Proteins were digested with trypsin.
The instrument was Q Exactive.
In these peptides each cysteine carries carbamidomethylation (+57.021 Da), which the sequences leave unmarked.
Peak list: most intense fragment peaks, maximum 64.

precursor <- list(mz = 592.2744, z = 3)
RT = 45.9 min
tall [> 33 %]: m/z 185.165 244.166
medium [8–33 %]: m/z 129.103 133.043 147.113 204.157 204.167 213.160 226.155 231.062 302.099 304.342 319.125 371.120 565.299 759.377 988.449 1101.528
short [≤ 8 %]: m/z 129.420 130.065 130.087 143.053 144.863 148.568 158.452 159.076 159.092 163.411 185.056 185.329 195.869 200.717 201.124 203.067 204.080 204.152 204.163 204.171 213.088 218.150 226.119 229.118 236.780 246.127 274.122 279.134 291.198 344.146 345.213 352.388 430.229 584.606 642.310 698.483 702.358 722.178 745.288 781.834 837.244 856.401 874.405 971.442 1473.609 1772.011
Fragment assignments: 147.113 is y1+ +K; 244.166 is y2+ +P; 345.213 is y3+ +T; 565.299 is y5+ +GY; 702.358 is y6+ +H; 759.377 is y7+ +G; 874.405 is y8+ +D; 988.449 is y9+ +N; 1101.528 is y10+ +L; 781.834 is y14++; 213.160 is b2+ +VI; 129.103 is y1-H2O+; 130.087 is y1-NH3+; 226.155 is y2-H2O+; 246.127 is y4-NH3++; 856.401 is y8-H2O+; 185.165 is a2+; 201.124 is int ID-CO; 203.067 is int DD-CO; 229.118 is int ID; 231.062 is int DD; 274.122 is int CL; 302.099 is int DDA; 344.146 is int IDD; 133.043 is imm C(cam)
Best candidate: VIDDACLNDGHGYTPK
Chance of being right: 99%
Modified residues: only the fixed ones | Molecular formula: C75H115N21O27S | Calculated mass: 1773.7992 Da | Error: +1.2 ppm | Residues whose order the peaks leave open: V1-I2, D3-C6, G12-Y13